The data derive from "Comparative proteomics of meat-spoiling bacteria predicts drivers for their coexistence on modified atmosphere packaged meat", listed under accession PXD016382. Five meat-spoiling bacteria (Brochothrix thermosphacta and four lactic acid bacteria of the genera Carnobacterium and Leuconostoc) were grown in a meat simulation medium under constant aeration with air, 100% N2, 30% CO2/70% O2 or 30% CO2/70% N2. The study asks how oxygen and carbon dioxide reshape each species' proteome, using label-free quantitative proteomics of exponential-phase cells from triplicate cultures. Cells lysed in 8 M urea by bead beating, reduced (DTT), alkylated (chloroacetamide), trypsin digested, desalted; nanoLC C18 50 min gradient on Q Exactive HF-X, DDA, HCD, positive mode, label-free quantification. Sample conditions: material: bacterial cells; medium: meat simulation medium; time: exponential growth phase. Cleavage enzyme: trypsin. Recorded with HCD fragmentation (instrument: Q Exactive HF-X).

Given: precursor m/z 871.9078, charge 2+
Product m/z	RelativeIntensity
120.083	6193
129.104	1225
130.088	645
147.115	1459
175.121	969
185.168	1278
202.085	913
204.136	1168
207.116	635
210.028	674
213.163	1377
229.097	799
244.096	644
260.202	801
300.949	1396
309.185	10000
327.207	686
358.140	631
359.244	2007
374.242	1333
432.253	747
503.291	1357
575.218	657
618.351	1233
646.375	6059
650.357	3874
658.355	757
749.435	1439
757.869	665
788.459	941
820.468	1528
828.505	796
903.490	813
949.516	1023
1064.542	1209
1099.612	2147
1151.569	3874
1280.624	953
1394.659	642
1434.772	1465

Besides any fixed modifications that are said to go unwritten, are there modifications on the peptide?
None to report.

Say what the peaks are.
147.115	y1
260.202	y2
374.242	y3
503.291	y4
650.357	y5
749.435	y6
820.468	y7
949.516	y8
1064.542	y9
1151.569	y10
1280.624	y11
1394.659	y12
129.104	y1-H2O
130.088	y1-NH3
575.218	b5-NH3
207.116	a2
358.140	int(NNE)
120.083	F immonium

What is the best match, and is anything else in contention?
FSNNESDEAVFENLK
Confidence: near certain, 99%
Other possibilities: none found

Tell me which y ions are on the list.
y1, y2, y3, y4, y5, y6, y7, y8, y9, y10, y11 and y12.